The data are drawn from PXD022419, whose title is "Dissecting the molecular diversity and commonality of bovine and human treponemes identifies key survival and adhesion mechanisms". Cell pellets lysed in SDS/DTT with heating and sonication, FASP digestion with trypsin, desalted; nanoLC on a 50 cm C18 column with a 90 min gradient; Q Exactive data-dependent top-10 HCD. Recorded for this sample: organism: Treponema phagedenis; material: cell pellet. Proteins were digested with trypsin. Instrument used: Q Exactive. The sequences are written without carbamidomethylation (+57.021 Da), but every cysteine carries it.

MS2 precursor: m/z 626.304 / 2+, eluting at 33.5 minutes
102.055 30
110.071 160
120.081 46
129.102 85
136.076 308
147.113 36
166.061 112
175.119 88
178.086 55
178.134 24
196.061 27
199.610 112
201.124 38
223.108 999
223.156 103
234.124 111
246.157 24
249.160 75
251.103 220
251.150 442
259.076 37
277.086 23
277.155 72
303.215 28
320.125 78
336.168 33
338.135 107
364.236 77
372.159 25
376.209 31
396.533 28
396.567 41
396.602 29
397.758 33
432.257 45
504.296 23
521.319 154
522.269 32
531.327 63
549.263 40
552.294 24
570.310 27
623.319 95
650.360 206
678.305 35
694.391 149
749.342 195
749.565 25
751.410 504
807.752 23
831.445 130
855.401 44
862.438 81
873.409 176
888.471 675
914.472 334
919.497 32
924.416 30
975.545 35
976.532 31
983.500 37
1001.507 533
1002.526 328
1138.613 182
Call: SYSYTEAFRK
Probability: 0.99
Also possible: none found
Modified residues: none
Formula: C57H82N14O18
Theoretical neutral mass: 1250.5932 Da
Share of listed intensity explained: 47%
Backbone bonds with an ion: 7 of 9
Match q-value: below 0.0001
Protein: Tetratricopeptide repeat protein (FUT82_15070, A0A0B7GWD4)
Observed mass: 1250.593 Da
Annotated peaks: {"223.108": "a(2)+", "1001.507": "y(8)+", "751.410": "y(6)+", "914.472": "y(7)+", "136.076": "imm(Y)", "251.103": "b(2)+", "650.360": "y(5)+", "521.319": "y(4)+", "338.135": "b(3)+", "129.102": "y(1)-H2O+", "320.125": "b(3)-H2O+", "120.081": "imm(F)", "983.500": "y(8)-H2O+", "147.113": "y(1)+", "376.209": "y(6)++", "102.055": "imm(E)", "303.215": "y(2)+", "504.296": "y(4)-NH3+"}
Likely also present: LHLGHYVGSIR (2+), giving y(1)+ 175.119, b(2)+ 251.150, b(3)+ 364.236, y(4)+ 432.257, y(5)+ 531.327, y(6)+ 694.391, y(7)+ 831.445, y(8)+ 888.471, y(10)+ 1138.613